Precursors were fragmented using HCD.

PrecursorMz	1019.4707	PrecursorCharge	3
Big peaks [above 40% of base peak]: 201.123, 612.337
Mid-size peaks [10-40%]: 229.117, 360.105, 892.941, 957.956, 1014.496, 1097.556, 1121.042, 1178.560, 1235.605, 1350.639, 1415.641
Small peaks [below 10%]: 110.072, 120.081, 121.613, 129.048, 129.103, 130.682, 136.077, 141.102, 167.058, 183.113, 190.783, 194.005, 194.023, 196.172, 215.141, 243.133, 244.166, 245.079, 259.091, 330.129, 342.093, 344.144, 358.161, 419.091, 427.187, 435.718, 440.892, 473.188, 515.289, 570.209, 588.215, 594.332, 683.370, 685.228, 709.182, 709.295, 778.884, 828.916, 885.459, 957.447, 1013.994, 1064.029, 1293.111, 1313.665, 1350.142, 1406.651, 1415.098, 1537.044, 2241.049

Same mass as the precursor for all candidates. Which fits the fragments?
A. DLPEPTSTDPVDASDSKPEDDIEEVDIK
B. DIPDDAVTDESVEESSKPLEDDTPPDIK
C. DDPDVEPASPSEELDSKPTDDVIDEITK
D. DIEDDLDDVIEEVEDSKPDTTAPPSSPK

Answer: D
Matched b and y ion counts: 1 for A, 1 for B, 0 for C and 18 for D.

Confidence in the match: high, 99%
Peak assignments:
129.103	y1-H2O
201.123	a2
215.141	internal IE-CO
229.117	b2
243.133	internal IE
244.166	y2
245.079	internal ED
259.091	internal EE
330.129	internal DDV
342.093	internal EDD-H2O
344.144	internal DDL
358.161	b3
360.105	internal EDD
473.188	b4
515.289	y5
570.209	b5-H2O
588.215	b5
594.332	y6-H2O
612.337	y6
683.370	y7
778.884	y15++
885.459	y9
892.941	y17++
957.447	y18++
1013.994	y19++
1014.496	y19++ isotope
1097.556	y11
1121.042	y21++
1178.560	y22++
1350.142	y25++
1350.639	y25++ isotope
2241.049	y21